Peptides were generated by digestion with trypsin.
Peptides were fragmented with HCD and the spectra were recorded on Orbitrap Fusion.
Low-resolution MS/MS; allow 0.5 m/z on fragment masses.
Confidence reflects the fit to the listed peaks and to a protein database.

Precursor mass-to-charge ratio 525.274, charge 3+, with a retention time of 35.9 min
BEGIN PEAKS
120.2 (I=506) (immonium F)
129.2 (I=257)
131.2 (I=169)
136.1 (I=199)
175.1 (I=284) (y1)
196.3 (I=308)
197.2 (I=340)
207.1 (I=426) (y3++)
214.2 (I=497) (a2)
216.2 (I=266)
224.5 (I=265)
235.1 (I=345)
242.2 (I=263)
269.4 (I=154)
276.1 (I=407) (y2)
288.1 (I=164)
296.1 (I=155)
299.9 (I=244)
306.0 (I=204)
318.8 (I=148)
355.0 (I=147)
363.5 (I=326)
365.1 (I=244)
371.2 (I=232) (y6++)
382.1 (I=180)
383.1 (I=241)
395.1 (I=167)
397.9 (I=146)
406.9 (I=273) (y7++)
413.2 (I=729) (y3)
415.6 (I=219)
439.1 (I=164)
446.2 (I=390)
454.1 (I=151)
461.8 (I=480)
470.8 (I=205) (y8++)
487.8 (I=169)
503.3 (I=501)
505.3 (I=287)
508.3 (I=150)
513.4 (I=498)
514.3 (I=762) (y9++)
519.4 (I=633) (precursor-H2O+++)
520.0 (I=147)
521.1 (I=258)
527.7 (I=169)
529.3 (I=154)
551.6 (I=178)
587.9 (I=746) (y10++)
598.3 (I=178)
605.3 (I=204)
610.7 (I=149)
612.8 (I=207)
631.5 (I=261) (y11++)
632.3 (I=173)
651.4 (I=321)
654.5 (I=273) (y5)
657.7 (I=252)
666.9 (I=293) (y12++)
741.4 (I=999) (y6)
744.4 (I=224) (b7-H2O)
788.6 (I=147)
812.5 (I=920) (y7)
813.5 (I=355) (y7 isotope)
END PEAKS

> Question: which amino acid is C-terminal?
Arginine [R].

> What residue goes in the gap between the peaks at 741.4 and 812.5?
Between the peaks lies a gap of 71.1, matching alanine (A), for which the residue mass is 71.0.

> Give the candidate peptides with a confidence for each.
QLASFSQASQIHTR
Confidence: very high

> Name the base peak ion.
The ion y6 accounts for m/z 741.4: the last 6 residues (SQIHTR), charge 1+.

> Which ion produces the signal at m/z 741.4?
Ion: y6. m/z: 741.4. Corresponds to the last 6 residues (SQIHTR), charge 1+.

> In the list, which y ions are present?
y1, y2, y3, y5, y6, y7, y8, y9, y10, y11 and y12.